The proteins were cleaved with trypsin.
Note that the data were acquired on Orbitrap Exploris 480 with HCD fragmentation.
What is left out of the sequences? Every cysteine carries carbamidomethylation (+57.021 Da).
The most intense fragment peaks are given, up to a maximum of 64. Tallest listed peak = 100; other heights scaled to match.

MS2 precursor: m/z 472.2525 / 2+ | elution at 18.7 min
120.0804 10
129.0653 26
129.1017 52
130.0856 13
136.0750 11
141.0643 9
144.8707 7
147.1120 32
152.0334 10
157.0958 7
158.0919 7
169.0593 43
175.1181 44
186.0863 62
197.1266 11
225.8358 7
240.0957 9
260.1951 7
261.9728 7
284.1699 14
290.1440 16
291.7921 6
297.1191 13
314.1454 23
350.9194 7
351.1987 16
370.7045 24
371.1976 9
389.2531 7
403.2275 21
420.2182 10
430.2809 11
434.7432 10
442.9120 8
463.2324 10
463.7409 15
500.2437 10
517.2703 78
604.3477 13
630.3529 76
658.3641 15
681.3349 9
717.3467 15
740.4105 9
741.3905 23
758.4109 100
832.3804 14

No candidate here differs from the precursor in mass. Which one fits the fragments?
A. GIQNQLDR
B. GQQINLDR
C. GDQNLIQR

B
Matching the b and y ions to the spectrum gives 3 for A, 8 for B and 1 for C.

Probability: 99%
Peak annotations:
mz,ion
175.1181,y1
290.1440,y2
403.2275,y3
517.2703,y4
630.3529,y5
758.4109,y6
186.0863,b2
314.1454,b3
500.2437,y4-NH3
741.3905,y6-NH3
370.7045,y6-H2O 2+
371.1976,y6-NH3 2+
169.0593,b2-NH3
297.1191,b3-NH3
158.0919,a2